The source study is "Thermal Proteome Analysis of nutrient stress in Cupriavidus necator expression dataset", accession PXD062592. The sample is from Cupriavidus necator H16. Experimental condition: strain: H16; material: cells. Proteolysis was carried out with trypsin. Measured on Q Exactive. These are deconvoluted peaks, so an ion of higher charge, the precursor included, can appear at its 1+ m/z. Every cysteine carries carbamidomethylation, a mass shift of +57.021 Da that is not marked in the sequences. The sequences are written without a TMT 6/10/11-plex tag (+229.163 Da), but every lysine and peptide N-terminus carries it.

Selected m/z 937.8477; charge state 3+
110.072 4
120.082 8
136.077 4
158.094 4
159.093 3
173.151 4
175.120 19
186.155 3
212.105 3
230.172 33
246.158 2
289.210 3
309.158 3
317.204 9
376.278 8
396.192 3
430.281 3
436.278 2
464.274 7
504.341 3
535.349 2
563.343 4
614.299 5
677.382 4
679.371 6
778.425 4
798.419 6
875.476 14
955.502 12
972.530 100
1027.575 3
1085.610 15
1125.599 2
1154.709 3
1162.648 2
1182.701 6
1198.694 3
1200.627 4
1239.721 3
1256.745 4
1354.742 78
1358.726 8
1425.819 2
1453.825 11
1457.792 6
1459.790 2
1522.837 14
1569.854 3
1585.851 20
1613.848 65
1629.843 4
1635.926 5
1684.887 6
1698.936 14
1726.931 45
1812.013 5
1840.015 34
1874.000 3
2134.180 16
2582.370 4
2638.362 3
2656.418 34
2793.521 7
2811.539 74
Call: SFVDFKGDVCIIPPNSFALAR
Est. probability: 99%
Mods: only the fixed ones; Error: +0.6 ppm; Share of listed intensity explained: 83%; Backbone bonds with an ion: 16 of 20; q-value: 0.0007; Protein match: dCTP deaminase (dcd, Q0K7L4); Location: 73-93; Species: Cupriavidus necator
Marked peaks:
972.530  y9+
1354.742  b8+
2811.539  p+
1613.848  b10+
1726.931  b11+
1840.015  b12+
230.172  tag ion
1585.851  a10+
175.120  y1+
2134.180  y17+
1085.610  y10+
1698.936  a11+
875.476  y8+
955.502  y9-NH3+
1453.825  b9+
317.204  b1+
1358.726  y12+
120.082  immonium F
464.274  b2+
1182.701  b6+
1457.792  y13+
798.419  b10-H2O++
1812.013  a12+
614.299  int. PPNSFA
1629.843  y15+
677.382  int. DFKG
778.425  y7+
563.343  b3+
158.094  y1-NH3+
1239.721  b7+
1198.694  y11+
309.158  int. PPN
1154.709  a6+
289.210  a1+
212.105  int. PN
430.281  y4+
396.192  int. PPNS
246.158  y2+
1425.819  a9+
436.278  a2+
535.349  a3+